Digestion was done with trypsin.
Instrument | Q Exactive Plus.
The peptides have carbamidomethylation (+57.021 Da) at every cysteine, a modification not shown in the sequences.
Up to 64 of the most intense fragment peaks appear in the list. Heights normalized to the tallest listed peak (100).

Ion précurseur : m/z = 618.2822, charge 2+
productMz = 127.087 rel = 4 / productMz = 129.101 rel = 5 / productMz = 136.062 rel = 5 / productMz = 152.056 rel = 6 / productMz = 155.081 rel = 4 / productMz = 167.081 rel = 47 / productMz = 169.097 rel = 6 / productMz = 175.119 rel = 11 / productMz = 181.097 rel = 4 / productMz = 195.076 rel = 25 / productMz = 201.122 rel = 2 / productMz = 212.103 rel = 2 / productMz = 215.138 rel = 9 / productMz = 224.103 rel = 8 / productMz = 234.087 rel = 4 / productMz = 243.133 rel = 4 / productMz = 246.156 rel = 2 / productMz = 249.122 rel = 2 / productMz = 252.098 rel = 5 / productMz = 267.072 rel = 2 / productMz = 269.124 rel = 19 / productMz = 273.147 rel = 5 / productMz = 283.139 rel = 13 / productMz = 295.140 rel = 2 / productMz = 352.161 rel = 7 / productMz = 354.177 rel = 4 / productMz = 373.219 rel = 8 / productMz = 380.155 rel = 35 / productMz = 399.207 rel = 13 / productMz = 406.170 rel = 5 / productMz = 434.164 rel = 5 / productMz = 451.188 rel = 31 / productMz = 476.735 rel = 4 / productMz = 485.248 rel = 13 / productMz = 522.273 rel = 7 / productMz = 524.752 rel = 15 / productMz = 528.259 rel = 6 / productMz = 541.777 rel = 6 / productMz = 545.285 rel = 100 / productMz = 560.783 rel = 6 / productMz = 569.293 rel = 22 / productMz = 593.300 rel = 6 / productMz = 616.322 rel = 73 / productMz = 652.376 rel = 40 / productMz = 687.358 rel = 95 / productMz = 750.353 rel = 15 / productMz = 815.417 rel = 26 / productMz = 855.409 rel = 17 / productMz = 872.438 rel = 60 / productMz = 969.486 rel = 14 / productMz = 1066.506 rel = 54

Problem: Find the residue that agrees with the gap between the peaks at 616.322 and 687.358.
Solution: The residue mass of alanine (A) is 71.037, which matches the gap of 71.036.

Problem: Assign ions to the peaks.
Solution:
- y1, 175.119
- y2, 246.156
- y5, 545.285
- y6, 616.322
- y7, 687.358
- y8, 815.417
- y9, 872.438
- y10, 969.486
- y10^2, 485.248
- b2, 267.072
- y5-NH3, 528.259
- y9-NH3, 855.409
- y10-NH3^2, 476.735
- b2-H3PO4, 169.097
- b7-H3PO4, 593.300
- precursor-H3PO4^2, 569.293
- internal-PG-CO, 127.087
- internal-PG, 155.081
- internal-PGQ, 283.139
- internal-PGQA, 354.177

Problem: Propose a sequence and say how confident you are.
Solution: {"VS[Phospho]PGQAAPAMAR": 0.99}

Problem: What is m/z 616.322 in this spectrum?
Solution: m/z 616.322 represents y6, namely the last 6 residues (APAMAR), charge 1+.